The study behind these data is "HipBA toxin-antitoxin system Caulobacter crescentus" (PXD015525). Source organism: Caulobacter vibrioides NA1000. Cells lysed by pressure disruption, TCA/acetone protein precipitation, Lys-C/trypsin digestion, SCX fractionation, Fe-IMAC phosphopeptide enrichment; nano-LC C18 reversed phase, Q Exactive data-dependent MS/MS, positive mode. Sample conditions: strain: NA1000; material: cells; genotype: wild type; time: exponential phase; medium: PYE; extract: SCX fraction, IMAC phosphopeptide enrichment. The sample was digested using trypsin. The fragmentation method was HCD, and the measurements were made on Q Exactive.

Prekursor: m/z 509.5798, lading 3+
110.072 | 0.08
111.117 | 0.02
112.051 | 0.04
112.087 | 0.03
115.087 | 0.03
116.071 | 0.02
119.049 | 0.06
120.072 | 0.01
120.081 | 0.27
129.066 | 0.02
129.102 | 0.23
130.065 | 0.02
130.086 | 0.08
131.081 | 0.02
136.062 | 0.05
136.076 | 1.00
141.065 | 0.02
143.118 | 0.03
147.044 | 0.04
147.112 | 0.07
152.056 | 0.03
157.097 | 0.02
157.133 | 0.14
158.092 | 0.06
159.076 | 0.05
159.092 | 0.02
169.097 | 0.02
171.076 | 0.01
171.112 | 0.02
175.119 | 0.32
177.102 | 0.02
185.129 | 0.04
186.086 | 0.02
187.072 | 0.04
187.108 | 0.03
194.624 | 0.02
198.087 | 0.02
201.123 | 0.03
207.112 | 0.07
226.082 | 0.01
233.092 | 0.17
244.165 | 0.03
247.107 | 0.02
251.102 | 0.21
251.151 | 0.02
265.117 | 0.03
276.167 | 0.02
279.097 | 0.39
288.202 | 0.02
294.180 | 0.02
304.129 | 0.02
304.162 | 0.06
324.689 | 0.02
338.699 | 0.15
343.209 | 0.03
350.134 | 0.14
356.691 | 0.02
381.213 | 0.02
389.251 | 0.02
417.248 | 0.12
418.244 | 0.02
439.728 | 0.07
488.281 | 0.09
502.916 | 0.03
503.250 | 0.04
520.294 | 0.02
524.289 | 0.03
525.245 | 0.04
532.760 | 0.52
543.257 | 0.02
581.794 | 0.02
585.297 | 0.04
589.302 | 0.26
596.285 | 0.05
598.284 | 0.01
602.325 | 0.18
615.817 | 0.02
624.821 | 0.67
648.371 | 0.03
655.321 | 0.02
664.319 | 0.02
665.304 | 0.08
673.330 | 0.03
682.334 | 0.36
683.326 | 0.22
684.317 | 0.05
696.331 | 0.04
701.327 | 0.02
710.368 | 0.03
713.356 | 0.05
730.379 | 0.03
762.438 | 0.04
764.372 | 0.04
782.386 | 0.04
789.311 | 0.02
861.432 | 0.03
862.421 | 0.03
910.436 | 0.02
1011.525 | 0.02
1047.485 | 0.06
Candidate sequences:
1. YDAIGESDRMTLR: 99%
Modifications: none; Calculated monoisotopic mass: 1525.7195 Da; Precursor mass error: -1.3 ppm; Explained intensity: 58%; Bonds covered: 10 of 12; Source protein: Methyltransferase (CCNA_02340, A0A0H3CA74); Residues the ladder does not order: G5-E6, S7-D8
Ion assignments: y1 = 175.119 | y2 = 288.202 | y3 = 389.251 | y4 = 520.294 | y5++ = 338.699 | y7++ = 439.728 | y9++ = 532.760 | y10++ = 589.302 | y11++ = 624.821 | y12++ = 682.334 | b2 = 279.097 | b3 = 350.134 | y1-NH3 = 158.092 | y9-NH3 = 1047.485 | y11-H2O++ = 615.817 | y12-H2O++ = 673.330 | a2 = 251.102 | internal IG-CO = 143.118 | internal AI-CO = 157.133 | internal DA-CO = 159.076 | internal IG = 171.112 | internal AI = 185.129 | internal DA = 187.072 | Imm-R-NH3 = 112.087 | Imm-Y = 136.076